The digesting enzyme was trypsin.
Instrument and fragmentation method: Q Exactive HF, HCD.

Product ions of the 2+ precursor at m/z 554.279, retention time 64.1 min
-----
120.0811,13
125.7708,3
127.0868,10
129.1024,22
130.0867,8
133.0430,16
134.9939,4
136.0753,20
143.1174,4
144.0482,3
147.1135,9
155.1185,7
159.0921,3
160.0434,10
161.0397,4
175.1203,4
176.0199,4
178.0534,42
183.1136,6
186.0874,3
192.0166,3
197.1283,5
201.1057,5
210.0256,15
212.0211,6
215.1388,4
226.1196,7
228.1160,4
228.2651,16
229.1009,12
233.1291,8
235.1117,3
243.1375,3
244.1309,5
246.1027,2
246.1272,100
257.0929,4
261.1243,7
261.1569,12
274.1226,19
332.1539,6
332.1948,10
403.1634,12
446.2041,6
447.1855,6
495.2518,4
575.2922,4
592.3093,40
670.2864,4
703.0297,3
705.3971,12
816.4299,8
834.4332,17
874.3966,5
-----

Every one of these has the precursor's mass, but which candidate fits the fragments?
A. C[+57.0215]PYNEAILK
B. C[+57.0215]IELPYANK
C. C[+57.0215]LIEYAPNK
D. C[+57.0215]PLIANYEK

The answer is B. Matched fragment ions of the b and y series: 1 for A, 9 for B, 5 for C and 1 for D.

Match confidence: 99%
Peak labels:
y1-H2O	129.1024
y1-NH3	130.0867
a1	133.0430
Imm-Y	136.0753
y1	147.1135
internal AN	186.0874
internal PY-CO	233.1291
y2-NH3	244.1309
a2	246.1272
internal PY	261.1243
y2	261.1569
b2	274.1226
y3	332.1948
b3	403.1634
internal PYAN	446.2041
y4	495.2518
y5-NH3	575.2922
y5	592.3093
y6	705.3971
y7-H2O	816.4299
y7	834.4332